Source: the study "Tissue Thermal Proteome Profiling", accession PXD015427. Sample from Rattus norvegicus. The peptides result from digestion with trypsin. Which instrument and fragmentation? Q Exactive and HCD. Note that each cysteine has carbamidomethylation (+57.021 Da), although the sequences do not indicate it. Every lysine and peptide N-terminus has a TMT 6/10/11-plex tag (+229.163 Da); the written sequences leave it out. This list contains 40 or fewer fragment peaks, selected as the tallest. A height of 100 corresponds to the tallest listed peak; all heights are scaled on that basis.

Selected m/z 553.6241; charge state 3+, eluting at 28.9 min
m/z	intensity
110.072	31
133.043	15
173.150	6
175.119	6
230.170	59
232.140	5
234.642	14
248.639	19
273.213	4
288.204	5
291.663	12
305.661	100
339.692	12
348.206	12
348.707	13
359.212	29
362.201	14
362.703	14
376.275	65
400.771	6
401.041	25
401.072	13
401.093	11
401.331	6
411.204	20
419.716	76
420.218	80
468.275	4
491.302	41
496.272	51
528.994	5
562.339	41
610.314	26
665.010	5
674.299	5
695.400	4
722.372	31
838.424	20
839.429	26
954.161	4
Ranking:
#1 EHNLDVCADK, 0.99
Molecular formula: C64[13C]8H117N17[15N]2O23S | Mass error: +0.3 ppm | Bonds covered: 9 of 9 | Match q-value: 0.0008 | Organism: Rattus norvegicus | Measured neutral mass: 1657.850 Da | Residues whose order the peaks leave open: none
Annotation:
110.072	imm(H)
133.043	imm(C(cam))
230.170	cleaved tag
248.639	b2^2+
305.661	b3^2+
359.212	b1
362.201	b4^2+
376.275	y1
411.204	b5-NH3^2+
419.716	b5^2+
420.218	b5^2+ 13C
468.275	a2
491.302	y2
496.272	b2
562.339	y3
610.314	b3
722.372	y4
838.424	b5